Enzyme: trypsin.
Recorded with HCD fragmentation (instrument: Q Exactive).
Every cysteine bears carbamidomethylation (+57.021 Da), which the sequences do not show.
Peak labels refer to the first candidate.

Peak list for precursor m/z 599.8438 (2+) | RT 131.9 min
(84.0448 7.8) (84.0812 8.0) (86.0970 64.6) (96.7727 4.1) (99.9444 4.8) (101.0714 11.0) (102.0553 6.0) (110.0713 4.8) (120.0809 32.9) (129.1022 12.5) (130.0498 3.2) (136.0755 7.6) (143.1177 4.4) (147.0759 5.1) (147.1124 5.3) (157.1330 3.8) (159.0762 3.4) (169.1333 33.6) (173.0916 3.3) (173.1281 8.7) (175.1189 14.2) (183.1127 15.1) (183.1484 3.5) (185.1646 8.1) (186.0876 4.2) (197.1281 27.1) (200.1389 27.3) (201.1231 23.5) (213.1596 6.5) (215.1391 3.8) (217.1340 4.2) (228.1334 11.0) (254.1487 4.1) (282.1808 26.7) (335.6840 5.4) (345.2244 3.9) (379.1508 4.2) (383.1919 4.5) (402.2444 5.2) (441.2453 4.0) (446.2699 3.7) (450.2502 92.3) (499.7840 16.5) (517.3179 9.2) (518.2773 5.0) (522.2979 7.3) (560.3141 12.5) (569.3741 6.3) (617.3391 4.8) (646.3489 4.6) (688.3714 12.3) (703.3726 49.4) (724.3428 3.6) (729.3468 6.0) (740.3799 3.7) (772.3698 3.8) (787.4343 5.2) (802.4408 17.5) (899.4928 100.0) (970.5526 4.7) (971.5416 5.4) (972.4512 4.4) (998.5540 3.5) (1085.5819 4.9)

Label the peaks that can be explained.
y9: 899.49
y9^2+: 450.25
immonium L/I: 86.10
y7: 703.37
int(VP-CO): 169.13
int(VP): 197.13
b3-H2O: 282.18
b2: 201.12
y8: 802.44
y10^2+: 499.78
b2-H2O: 183.11
y1: 175.12
a2: 173.13
immonium E-H2O: 84.04
immonium E: 102.06
y6: 646.35
int(PVGE): 383.19
int(PVG): 254.15
y9-H2O^2+: 441.25
y3: 345.22
int(TL): 215.14
y4: 446.27
y10: 998.55
int(AT): 173.09

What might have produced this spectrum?
- ISVPVGEATLGR (0.99)